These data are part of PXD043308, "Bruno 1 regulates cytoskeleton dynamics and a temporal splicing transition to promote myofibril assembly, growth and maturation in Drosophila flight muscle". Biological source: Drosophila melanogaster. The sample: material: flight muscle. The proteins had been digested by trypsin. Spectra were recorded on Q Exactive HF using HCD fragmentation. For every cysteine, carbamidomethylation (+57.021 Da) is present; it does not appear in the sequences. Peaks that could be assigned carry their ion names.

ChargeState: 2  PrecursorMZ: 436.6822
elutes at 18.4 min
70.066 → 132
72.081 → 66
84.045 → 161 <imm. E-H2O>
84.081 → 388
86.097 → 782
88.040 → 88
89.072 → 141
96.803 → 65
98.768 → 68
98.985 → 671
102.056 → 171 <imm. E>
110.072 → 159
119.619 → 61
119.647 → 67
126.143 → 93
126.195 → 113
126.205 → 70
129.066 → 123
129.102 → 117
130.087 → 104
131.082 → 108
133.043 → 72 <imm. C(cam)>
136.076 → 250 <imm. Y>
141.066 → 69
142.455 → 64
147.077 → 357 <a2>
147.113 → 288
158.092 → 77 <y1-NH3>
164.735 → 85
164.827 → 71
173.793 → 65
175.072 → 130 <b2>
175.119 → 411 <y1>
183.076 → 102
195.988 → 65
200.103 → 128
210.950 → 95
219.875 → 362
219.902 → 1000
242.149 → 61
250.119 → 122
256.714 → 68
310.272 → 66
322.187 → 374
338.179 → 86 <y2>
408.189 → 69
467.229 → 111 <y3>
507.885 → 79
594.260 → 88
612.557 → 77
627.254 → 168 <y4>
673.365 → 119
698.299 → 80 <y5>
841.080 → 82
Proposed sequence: SSACEYR (0.99)
Modifications: only the fixed ones
Calculated mass: 871.3494 Da
Precursor mass error: +0.5 ppm
Explained intensity: 23%
Bonds covered: 5 of 6
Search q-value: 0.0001
Residues the ladder does not order: none